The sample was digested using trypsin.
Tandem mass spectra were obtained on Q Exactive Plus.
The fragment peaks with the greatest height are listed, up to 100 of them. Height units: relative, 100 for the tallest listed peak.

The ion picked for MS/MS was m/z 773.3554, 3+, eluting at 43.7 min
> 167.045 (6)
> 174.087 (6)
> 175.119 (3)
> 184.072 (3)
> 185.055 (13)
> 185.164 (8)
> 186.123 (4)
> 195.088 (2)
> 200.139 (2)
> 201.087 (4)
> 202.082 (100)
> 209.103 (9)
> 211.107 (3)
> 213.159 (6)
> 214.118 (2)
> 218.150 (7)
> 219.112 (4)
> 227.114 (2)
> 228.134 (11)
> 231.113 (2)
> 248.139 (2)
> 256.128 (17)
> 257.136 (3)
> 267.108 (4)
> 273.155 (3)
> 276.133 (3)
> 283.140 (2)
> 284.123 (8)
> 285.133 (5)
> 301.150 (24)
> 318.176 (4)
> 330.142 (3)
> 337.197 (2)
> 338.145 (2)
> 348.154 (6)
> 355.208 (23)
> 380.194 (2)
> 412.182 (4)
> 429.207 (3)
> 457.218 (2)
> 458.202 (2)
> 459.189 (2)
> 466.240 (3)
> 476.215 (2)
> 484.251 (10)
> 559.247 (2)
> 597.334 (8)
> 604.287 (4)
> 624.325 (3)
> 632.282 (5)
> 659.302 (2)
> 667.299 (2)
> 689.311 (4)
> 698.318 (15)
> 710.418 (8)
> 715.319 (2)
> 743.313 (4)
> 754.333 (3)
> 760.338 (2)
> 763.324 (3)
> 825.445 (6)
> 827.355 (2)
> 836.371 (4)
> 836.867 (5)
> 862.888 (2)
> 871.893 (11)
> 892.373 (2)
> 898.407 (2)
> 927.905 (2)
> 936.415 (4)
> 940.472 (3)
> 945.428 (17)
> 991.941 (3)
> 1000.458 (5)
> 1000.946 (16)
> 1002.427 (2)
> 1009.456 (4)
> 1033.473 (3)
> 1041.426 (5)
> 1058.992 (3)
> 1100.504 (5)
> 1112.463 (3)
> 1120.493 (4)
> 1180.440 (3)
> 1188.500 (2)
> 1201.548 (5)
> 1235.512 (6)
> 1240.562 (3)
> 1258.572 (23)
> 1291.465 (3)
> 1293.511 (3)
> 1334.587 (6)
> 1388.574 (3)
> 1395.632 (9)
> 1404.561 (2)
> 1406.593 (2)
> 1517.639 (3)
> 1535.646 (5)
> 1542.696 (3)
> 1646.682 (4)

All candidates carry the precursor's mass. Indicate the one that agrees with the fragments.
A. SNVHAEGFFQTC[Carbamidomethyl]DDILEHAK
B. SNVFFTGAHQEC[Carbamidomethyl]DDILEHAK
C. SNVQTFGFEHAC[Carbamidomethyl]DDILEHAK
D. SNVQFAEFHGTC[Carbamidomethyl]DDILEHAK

Result: D, SNVQFAEFHGTC[Carbamidomethyl]DDILEHAK. Matched b and y ions per candidate: 15 for A, 12 for B, 14 for C and 21 for D.

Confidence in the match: 99%
Fragment matches:
- a2, 174.09
- b2-H2O, 184.07
- b2-NH3, 185.06
- internal-NV-CO, 186.12
- internal-HG, 195.09
- y2-H2O, 200.14
- internal-AE, 201.09
- b2, 202.08
- internal-HA, 209.10
- internal-NV, 214.12
- y2, 218.15
- internal-FA, 219.11
- internal-VQ, 228.13
- internal-QF-CO, 248.14
- internal-EH, 267.11
- a3, 273.16
- internal-QF, 276.13
- b3-H2O, 283.14
- b3-NH3, 284.12
- internal-FH, 285.13
- b3, 301.15
- internal-FAE-H2O, 330.14
- y3-H2O, 337.20
- internal-EHA, 338.15
- internal-FAE, 348.15
- y3, 355.21
- internal-LEH, 380.19
- b4-NH3, 412.18
- b4, 429.21
- y4-H2O, 466.24
- internal-QFAE, 476.22
- y4, 484.25
- y5, 597.33
- y12-H2O 2+, 689.31
- y12 2+, 698.32
- y6, 710.42
- y7, 825.45
- y14 2+, 836.37
- y14 2+ 13C, 836.87
- y15-H2O 2+, 862.89
- y15 2+, 871.89
- y16-H2O 2+, 936.42
- y8, 940.47
- y16 2+, 945.43
- y17-H2O 2+, 1000.46
- y17-NH3 2+, 1000.95
- y17 2+, 1009.46
- y18 2+, 1058.99
- y9, 1100.50
- y10, 1201.55
- y11-H2O, 1240.56
- y11, 1258.57
- y12, 1395.63
- y13, 1542.70